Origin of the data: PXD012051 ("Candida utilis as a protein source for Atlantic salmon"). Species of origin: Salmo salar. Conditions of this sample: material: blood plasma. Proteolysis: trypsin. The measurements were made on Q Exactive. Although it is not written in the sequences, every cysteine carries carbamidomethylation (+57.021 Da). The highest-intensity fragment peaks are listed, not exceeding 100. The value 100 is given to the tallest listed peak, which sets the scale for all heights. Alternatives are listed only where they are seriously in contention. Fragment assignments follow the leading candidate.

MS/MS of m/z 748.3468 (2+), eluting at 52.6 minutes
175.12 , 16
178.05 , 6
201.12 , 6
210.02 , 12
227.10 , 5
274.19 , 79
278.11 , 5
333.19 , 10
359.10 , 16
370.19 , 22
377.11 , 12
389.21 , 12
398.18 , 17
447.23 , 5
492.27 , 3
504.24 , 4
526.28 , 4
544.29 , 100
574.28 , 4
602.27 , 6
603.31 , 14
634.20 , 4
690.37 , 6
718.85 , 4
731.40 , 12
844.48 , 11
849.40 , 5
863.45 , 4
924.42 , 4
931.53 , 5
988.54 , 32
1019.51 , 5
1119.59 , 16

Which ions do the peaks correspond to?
{"175.12": "y1 +R", "274.19": "y2 +V", "389.21": "y3 +D", "504.24": "y4 +D", "603.31": "y5 +V", "731.40": "y6 +K", "844.48": "y7 +L", "931.53": "y8 +S", "988.54": "y9 +G", "1119.59": "y10 +M", "377.11": "b3 +DTC", "359.10": "b3-H2O", "634.20": "b6-H2O", "201.12": "int SL"}

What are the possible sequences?
DTCMGSLKVDDVR, 99%

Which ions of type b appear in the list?
b3.

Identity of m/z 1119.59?
The annotation at m/z 1119.59 is y10, which stands for the last 10 residues (MGSLKVDDVR), charge 1+.

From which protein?
LOW QUALITY PROTEIN: complement C3 (LOC106586139, A0A1S3PMF1), residues 550 to 562.

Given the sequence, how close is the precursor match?
That is an error of -1.1 ppm, since the calculated m/z is 748.3476.